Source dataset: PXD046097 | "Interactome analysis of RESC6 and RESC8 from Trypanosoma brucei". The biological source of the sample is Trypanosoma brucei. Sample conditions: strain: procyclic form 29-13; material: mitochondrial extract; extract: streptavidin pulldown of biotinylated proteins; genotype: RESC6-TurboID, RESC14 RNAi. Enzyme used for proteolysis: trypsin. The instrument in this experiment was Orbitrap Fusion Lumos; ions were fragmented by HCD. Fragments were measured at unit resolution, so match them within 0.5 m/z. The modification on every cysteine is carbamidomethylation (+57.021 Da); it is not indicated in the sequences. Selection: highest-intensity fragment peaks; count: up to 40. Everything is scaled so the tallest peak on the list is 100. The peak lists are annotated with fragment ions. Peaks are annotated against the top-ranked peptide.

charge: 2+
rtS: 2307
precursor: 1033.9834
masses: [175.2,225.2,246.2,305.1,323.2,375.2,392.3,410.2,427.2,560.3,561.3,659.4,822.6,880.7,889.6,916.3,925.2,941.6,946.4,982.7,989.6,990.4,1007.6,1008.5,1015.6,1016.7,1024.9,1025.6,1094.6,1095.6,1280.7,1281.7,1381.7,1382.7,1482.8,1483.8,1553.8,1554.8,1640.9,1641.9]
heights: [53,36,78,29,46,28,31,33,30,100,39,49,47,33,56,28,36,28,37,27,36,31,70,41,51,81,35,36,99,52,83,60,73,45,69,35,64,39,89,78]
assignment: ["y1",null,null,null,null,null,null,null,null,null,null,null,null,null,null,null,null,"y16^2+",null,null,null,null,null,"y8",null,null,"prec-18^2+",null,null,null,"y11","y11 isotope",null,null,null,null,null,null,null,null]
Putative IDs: {"ANM[Dioxidation]LVPEANSSWQGDFIR": "about even"}
Measured neutral mass: 2065.952 Da